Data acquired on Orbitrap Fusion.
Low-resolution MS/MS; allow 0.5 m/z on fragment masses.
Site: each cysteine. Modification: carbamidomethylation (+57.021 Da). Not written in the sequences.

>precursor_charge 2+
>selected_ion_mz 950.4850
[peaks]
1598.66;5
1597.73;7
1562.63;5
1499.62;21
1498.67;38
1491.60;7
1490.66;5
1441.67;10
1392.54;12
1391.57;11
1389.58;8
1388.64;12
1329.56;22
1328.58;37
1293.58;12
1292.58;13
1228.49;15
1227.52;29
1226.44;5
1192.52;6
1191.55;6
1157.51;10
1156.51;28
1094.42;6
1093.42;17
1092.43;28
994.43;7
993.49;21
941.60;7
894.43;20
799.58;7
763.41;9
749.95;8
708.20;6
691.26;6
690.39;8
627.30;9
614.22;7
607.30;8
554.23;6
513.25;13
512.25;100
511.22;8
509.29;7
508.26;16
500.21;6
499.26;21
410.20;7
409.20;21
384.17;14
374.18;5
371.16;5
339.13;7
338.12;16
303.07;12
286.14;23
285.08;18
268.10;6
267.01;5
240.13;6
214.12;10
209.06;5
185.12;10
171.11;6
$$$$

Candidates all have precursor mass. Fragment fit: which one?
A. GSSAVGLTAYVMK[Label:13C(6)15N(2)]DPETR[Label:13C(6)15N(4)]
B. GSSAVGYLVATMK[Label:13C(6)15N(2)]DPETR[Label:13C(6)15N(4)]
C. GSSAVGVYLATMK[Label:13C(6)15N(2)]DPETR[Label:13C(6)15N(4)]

Option A. Compare the matched b and y ions: 18 for A, 13 for B and 13 for C.

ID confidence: firm
Matched peaks:
185.12 → y1
214.12 → b3-18
268.10 → y2-18
285.08 → b4-18
286.14 → y2
303.07 → b4
374.18 → a5
384.17 → b5-18
512.25 → y4
513.25 → y4 iso1
554.23 → b7-18
614.22 → y10^2
627.30 → y5
749.95 → y13^2
763.41 → y6
894.43 → y7
941.60 → precursor-18^2
993.49 → y8
994.43 → y8 iso1
1156.51 → y9
1157.51 → y9 iso1
1227.52 → y10
1228.49 → y10 iso1
1328.58 → y11
1329.56 → y11 iso1
1388.64 → b14
1389.58 → b14 iso1
1441.67 → y12
1498.67 → y13
1499.62 → y13 iso1